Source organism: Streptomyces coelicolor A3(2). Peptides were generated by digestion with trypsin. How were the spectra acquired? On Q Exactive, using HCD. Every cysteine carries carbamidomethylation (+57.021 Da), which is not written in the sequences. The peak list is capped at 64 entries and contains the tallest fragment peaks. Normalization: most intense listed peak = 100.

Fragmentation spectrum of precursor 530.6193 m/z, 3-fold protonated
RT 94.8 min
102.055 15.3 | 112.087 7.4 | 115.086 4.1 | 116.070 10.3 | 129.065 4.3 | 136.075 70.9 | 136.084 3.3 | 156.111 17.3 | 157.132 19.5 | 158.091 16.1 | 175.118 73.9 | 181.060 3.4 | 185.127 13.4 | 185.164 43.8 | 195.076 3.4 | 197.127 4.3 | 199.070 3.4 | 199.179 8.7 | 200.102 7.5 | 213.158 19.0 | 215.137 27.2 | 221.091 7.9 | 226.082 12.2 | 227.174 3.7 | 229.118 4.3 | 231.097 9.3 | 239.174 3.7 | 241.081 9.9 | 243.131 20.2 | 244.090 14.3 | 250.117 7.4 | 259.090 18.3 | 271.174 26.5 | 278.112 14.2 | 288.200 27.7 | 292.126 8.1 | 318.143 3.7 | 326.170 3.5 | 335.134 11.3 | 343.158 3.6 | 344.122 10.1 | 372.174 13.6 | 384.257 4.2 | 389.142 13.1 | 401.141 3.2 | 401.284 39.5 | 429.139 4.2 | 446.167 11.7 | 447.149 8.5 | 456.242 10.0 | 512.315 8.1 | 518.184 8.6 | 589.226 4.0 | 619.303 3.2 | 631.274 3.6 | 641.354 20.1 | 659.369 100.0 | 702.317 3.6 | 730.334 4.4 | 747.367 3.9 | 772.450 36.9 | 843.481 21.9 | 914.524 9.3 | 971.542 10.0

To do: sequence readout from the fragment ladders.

Precursor: m/z 530.6193; charge: 3+; neutral mass: 1588.836 Da.

For the y series, read from the C-terminus and start from water plus a proton (19.018):
y1 175.118: +156.100 = R
y2 288.200: +113.082 = L/I
y3 401.284: +113.084 = L/I
y5 659.369: +258.085 = a mass that would fit E + E
y6 772.450: +113.081 = L/I
y7 843.481: +71.031 = A
y8 914.524: +71.043 = A
y9 971.542: +57.018 = G
The gap from the last y ion to the whole peptide (MH+) is 618.30, which corresponds to residues not identified by this step

Series: b; read from: N-terminus; start: a proton (1.007):
b2 213.158: +212.151 = perhaps L/I + V (order unknown)
b4 456.242: +243.084 = perhaps D + Q, or E + N, or G + W (order unknown)
b5 619.303: +163.061 = Y
b(n) 747.367: +128.064 = perhaps Q, or A + G (order unknown)

Together the steps give <212.151><243.084>YGAAL<258.085>LLR, with each open stretch written as its mass. L stands for leucine or isoleucine, which have the same mass.

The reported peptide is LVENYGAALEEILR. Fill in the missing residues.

212.151 = LV (calculated 212.152)
243.084 = EN (calculated 243.086)
258.085 = EE (calculated 258.085)
Whole peptide: calculated 1588.846 Da, measured 1588.836.

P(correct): 99%
What each peak is:
y1: 175.12
y2: 288.20
y3: 401.28
y5: 659.37
y6: 772.45
y7: 843.48
y8: 914.52
y9: 971.54
b2: 213.16
b4: 456.24
b5: 619.30
b7: 747.37
y1-NH3: 158.09
y2-NH3: 271.17
y3-NH3: 384.26
y4-H2O: 512.32
y5-H2O: 641.35
b7-NH3: 730.33
a2: 185.16
int(GA): 129.07
int(AL-CO): 157.13
int(AL): 185.13
int(IL-CO): 199.18
int(GAA): 200.10
int(LE-CO): 215.14
int(YG): 221.09
int(EN-H2O): 226.08
int(IL): 227.17
int(VE): 229.12
int(EE-CO): 231.10
int(EE-H2O): 241.08
int(LE): 243.13
int(EN): 244.09
int(NY-CO): 250.12
int(EE): 259.09
int(NY): 278.11
int(YGA): 292.13
int(NYG): 335.13
int(VEN): 343.16
int(LEE): 372.17
immonium E: 102.06
immonium R-NH3: 112.09
immonium Y: 136.08